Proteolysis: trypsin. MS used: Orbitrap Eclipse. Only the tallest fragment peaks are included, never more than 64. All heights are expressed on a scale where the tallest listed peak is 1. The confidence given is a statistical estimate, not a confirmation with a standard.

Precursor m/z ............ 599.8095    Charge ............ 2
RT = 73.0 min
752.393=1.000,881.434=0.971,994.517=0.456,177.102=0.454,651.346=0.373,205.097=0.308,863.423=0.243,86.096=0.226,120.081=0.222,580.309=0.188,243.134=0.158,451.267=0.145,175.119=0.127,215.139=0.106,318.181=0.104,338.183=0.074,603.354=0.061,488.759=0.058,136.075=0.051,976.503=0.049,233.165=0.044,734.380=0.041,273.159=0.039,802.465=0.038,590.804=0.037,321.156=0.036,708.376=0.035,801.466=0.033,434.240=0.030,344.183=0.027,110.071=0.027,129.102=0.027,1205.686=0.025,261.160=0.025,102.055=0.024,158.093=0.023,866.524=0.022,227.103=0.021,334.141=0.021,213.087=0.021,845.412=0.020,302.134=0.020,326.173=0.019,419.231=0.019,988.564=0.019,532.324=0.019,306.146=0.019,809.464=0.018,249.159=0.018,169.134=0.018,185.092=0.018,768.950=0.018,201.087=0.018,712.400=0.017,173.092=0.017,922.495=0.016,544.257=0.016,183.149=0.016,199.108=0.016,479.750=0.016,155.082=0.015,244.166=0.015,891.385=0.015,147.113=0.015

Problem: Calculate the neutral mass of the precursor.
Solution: 1197.604 Da; that is (m/z − 1.00728) times 2.

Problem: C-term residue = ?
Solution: Arginine, i.e. R.

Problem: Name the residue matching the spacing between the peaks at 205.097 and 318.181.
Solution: A difference of 113.084 is observed; it matches leucine or isoleucine (L/I), residue mass 113.084.

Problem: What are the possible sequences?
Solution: GFLETAELYR - 0.99

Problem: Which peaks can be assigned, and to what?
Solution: immonium L/I (86.096); immonium E (102.055); immonium F (120.081); immonium Y (136.075); int(TA-18) (155.082); y1-17 (158.093); int(TA) (173.092); y1 (175.119); a2 (177.102); int(AE) (201.087); b2 (205.097); int(LE-28) (215.139); int(FL-28) (233.165); int(LE) (243.134); int(FL) (261.160); int(ETA) (302.134); b3 (318.181); y2-17 (321.156); y5^2 (326.173); y2 (338.183); int(LET) (344.183); y3-17 (434.240); y3 (451.267); y8-18^2 (488.759); y4 (580.309); precursor-18^2 (590.804); y5 (651.346); y6-18 (734.380); y6 (752.393); y7-18 (863.423); y7 (881.434); y8-18 (976.503); y8 (994.517)

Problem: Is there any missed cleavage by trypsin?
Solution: No missed cleavages.

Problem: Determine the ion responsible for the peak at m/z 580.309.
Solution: Peak m/z 580.309 -> y4: the last 4 residues (ELYR), charge 1+.

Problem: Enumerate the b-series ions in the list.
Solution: b2 and b3.

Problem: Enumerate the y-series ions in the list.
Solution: y1, y2, y3, y4, y5, y6, y7 and y8.